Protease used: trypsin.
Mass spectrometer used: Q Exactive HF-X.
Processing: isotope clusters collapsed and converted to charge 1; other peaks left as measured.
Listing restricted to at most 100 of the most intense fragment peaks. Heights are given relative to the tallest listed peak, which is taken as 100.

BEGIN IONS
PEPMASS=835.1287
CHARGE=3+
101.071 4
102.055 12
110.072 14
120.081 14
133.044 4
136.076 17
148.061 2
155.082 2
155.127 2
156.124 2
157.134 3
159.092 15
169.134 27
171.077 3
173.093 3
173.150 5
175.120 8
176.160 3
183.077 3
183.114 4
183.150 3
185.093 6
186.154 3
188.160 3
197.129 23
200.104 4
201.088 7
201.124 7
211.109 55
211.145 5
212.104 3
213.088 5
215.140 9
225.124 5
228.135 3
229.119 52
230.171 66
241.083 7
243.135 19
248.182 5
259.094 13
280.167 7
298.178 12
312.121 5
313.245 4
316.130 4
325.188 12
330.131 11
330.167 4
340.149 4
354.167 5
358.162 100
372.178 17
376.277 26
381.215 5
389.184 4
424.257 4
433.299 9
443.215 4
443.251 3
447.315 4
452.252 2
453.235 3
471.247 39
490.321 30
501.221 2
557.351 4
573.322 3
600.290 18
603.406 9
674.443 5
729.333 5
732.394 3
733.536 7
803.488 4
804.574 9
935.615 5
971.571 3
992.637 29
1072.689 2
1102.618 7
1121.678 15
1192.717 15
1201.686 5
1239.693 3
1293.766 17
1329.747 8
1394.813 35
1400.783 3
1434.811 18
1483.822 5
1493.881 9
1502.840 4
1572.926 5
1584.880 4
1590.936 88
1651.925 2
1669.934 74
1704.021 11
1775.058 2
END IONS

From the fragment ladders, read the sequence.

The precursor is at m/z 835.1287, its charge is 3+, and its neutral mass is 2502.364 Da.

y ladder (C-terminus first), start = water + proton (19.018):
y1 376.277: +357.259 = K(+229.16)
y2 733.536: +357.259 = K(+229.16)
y3 804.574: +71.038 = A
y4 935.615: +131.041 = M
y5 992.637: +57.022 = G
y6 1121.678: +129.041 = E
y7 1192.717: +71.039 = A
y8 1293.766: +101.049 = T
y9 1394.813: +101.047 = T
y10 1493.881: +99.068 = V
y11 1590.936: +97.055 = P
y12 1704.021: +113.085 = L/I
y13 1775.058: +71.037 = A
What is left from the last y ion to MH+: 728.31 = a gap, not read here

We read the b series from the N-terminus, starting from a proton (1.007):
b2 229.119: +228.112 = a mass that would fit D + L/I, or E + V, or M + P
b3 358.162: +129.043 = E
b4 471.247: +113.085 = L/I
b5 600.290: +129.043 = E
b6 729.333: +129.043 = E

So far the sequence reads [228.112 Da]ELEEALPVTTAEGMAK(tmt)K(tmt), with masses in place of the unread parts. Each L may be isoleucine.

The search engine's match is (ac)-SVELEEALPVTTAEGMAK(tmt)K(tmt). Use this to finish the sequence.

Gap 228.112 -> (ac)-SV (228.111)
Calculated mass 2502.366 Da; observed 2502.364 Da.

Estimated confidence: 99%
Annotated peaks:
102.055	a1
155.082	internal-TA-18
169.134	internal-PV-28
173.093	internal-TA
183.077	internal-EA-18
183.150	internal-LP-28
197.129	internal-PV
201.088	internal-EA
201.124	a2
211.109	b2-18
211.145	internal-LP
215.140	internal-EL-28
225.124	internal-EL-18
229.119	b2
230.171	whole tag
241.083	internal-EE-18
243.135	internal-EL
259.094	internal-EE
280.167	internal-PVT-18
298.178	internal-PVT
312.121	internal-EEA-18
330.131	internal-EEA
330.167	a3
340.149	b3-18
354.167	internal-ELE-18
358.162	b3
372.178	internal-ELE
376.277	y1
443.215	internal-LEEA
443.251	a4
453.235	b4-18
471.247	b4
501.221	internal-ELEE
600.290	b5
729.333	b6
733.536	y2
804.574	y3
935.615	y4
992.637	y5
1121.678	y6
1192.717	y7
1293.766	y8
1394.813	y9
1493.881	y10
1572.926	y11-18
1590.936	y11
1704.021	y12
1775.058	y13